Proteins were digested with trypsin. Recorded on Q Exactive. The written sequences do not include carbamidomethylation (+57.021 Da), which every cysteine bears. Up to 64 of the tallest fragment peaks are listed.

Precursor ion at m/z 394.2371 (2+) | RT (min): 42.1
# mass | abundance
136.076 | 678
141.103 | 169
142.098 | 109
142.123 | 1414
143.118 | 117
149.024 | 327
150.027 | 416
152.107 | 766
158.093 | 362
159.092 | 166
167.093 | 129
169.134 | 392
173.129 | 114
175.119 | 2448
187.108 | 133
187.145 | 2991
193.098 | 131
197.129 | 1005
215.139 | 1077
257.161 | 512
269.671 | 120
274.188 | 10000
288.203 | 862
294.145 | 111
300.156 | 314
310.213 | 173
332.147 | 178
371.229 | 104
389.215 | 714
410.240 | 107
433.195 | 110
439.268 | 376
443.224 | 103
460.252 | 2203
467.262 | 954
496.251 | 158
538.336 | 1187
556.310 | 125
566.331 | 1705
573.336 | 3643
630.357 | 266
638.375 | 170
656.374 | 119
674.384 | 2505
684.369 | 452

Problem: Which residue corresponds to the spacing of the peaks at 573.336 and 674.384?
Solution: gap=101.048; residue=threonine (T); residue mass=101.048

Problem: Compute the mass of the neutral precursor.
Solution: Evaluating 2 × (m/z − 1.00728) gives 786.460 Da.

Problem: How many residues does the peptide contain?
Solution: 7 residues in total.

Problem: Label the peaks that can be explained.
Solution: y1 +R 175.119, y2 +V 274.188, y3 +D 389.215, y4 +A 460.252, y5 +I 573.336, y6 +T 674.384, b2 +LT 215.139, y1-NH3 158.093, y2-NH3 257.161, y4-NH3 443.224, y5-NH3 556.310, y6-H2O 656.374, b2-H2O 197.129, b3-H2O 310.213, a2 187.145, IAD internal 300.156

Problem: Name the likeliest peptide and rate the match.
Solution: LTIADVR
Estimated confidence: confident

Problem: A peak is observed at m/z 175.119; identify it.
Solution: mz=175.119; ion=y1; description=the last residue (R), charge 1+